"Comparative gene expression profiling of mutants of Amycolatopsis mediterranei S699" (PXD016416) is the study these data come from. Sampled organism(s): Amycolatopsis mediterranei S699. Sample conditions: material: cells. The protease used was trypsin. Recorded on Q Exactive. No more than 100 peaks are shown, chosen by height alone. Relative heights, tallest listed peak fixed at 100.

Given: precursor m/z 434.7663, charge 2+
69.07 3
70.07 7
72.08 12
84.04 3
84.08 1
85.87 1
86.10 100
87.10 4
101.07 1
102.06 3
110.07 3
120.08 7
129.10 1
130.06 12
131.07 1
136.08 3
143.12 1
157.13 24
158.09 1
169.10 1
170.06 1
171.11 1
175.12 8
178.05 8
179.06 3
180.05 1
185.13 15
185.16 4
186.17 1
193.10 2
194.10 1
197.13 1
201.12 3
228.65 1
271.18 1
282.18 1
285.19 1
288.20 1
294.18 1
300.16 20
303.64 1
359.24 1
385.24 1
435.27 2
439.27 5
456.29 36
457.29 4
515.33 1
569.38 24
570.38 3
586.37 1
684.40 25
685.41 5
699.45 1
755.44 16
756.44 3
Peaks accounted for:
175.12 → y1 +R
288.20 → y2 +L
359.24 → y3 +A
456.29 → y4 +P
228.65 → y4^2
569.38 → y5 +L
285.19 → y5^2
684.40 → y6 +D
755.44 → y7 +A
185.13 → b2 +IA
300.16 → b3 +D
158.09 → y1-NH3
271.18 → y2-NH3
439.27 → y4-NH3
157.13 → a2
169.10 → int. PA
282.18 → int. LPA
70.07 → P immonium
86.10 → L/I immonium
87.10 → L/I immonium+i
457.29 → y4+i
570.38 → y5+i
685.41 → y6+i
756.44 → y7+i
Potential peptides:
#1 IADLPALR: 99%
Theoretical neutral mass: 867.5178 Da; Mass error: +0.3 ppm; Share of listed intensity explained: 78%; Bond coverage: 7 of 7; Source protein: Aminotransferase class V (RAM_32530, A0A9R0UBF3); Position in protein: 145-152; Residues the ladder does not order: none